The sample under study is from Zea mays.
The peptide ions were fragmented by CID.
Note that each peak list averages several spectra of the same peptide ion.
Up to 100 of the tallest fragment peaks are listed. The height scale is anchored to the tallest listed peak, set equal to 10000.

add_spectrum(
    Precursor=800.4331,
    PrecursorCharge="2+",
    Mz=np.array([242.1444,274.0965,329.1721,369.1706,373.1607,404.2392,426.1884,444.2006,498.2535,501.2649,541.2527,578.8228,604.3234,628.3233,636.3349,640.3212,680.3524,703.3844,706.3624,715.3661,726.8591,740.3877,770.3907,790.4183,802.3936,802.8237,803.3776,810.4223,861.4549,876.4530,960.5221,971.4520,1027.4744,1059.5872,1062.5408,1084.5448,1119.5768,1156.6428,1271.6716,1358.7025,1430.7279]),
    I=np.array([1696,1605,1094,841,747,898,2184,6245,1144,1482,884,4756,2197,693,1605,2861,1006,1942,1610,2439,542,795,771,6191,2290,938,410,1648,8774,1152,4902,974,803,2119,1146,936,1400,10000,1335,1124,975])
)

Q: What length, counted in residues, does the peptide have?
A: It has 17 residues.

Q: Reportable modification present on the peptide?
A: No modifications to list.

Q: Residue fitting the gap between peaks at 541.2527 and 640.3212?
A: Delta = 99.0685; match: valine (V) (residue mass 99.0684).

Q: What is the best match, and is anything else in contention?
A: AVASDPVVASVAESLGK
Estimated confidence: very strong

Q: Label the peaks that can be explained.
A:
b3	242.14
int ASD	274.10
b4	329.17
int VASD	373.16
y4	404.24
b5-H2O	426.19
b5	444.20
b6	541.25
y12 2+	578.82
y6	604.32
y13 2+	636.33
b7	640.32
y7	703.38
y15-H2O 2+	706.36
y15 2+	715.37
y8	790.42
b9	810.42
y9	861.45
y10	960.52
y11	1059.59
y12	1156.64
y13	1271.67
y14	1358.70

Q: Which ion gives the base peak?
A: m/z 1156.6428 is identified as y12, representing the last 12 residues (PVVASVAESLGK), charge 1+.